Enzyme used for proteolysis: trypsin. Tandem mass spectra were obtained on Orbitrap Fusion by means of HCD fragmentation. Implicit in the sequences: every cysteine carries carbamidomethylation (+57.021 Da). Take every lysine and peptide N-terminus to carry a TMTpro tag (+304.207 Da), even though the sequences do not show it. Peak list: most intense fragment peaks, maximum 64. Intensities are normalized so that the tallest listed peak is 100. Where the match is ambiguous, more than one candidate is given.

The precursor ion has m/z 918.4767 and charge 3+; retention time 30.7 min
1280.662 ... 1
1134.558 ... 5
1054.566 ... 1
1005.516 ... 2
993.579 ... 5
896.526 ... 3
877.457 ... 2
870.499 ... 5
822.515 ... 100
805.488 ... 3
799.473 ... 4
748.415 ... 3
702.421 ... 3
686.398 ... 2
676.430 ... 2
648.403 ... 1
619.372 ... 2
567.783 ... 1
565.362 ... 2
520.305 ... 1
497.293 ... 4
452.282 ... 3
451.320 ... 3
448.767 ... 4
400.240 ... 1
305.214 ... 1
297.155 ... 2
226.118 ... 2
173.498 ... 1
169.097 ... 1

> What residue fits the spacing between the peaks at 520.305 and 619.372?
The gap amounts to 99.067; the matching residue is valine (V) at residue mass 99.068.

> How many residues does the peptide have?
Peptide length = 21 residues.

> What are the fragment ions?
[(451.32, "y(1) +K"), (565.36, "y(2) +N"), (702.42, "y(3) +H"), (799.47, "y(4) +P"), (400.24, "y(4)^2+"), (896.53, "y(5) +P"), (448.77, "y(5)^2+"), (993.58, "y(6) +P"), (497.29, "y(6)^2+"), (520.31, "b(3) +GAS"), (619.37, "b(4) +V"), (748.42, "b(5) +E"), (877.46, "b(6) +E"), (1005.52, "b(7) +Q"), (1134.56, "b(8) +E"), (226.12, "int. PAG"), (297.16, "int. PAGA"), (305.21, "intact tag")]

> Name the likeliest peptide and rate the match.
GASVEEQEPAGAVCAPPPHNK, secure, 99%

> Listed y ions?
y1, y2, y3, y4, y5 and y6.